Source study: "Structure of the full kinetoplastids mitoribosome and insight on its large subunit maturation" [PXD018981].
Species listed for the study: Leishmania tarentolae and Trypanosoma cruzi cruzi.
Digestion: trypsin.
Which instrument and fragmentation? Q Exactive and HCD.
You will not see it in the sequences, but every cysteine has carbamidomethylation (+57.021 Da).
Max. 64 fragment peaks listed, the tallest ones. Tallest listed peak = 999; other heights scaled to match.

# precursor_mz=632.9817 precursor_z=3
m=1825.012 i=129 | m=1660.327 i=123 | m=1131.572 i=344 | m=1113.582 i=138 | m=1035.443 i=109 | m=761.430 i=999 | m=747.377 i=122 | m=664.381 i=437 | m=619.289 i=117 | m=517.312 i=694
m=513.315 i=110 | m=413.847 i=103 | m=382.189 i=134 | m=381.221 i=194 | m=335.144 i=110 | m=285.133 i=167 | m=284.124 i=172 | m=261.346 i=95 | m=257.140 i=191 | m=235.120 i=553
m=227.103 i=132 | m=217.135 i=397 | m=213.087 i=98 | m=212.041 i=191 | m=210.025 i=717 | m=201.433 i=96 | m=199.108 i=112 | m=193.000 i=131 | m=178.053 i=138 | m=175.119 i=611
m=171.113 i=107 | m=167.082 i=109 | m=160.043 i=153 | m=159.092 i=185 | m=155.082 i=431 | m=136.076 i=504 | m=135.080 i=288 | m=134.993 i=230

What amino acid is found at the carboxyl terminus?
Arginine, symbol R.

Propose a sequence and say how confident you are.
GPETPHFPDGTPFTQIR (99%)

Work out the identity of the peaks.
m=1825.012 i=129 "?" | m=1660.327 i=123 "?" | m=1131.572 i=344 "y10" | m=1113.582 i=138 "y10-H2O" | m=1035.443 i=109 "b10" | m=761.430 i=999 "y6" | m=747.377 i=122 "?" | m=664.381 i=437 "y5" | m=619.289 i=117 "b6" | m=517.312 i=694 "y4"
m=513.315 i=110 "?" | m=413.847 i=103 "?" | m=382.189 i=134 "internal PHF" | m=381.221 i=194 "y6++" | m=335.144 i=110 "?" | m=285.133 i=167 "internal HF" | m=284.124 i=172 "b3" | m=261.346 i=95 "?" | m=257.140 i=191 "internal HF-CO" | m=235.120 i=553 "internal PH"
m=227.103 i=132 "internal PE" | m=217.135 i=397 "?" | m=213.087 i=98 "internal PD" | m=212.041 i=191 "?" | m=210.025 i=717 "?" | m=201.433 i=96 "?" | m=199.108 i=112 "internal TP" | m=193.000 i=131 "?" | m=178.053 i=138 "?" | m=175.119 i=611 "y1"
m=171.113 i=107 "internal TP-CO" | m=167.082 i=109 "?" | m=160.043 i=153 "?" | m=159.092 i=185 "?" | m=155.082 i=431 "b2" | m=136.076 i=504 "?" | m=135.080 i=288 "?" | m=134.993 i=230 "?"

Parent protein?
Uncharacterized protein (LtaPh_3205800, A0A640KQT1, Leishmania tarentolae), residues 97 to 113.

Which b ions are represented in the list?
b2, b3, b6 and b10.

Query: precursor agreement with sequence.
Error in ppm: +3.5 (calculated m/z 632.9795).

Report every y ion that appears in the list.
y1, y4, y5, y6 and y10.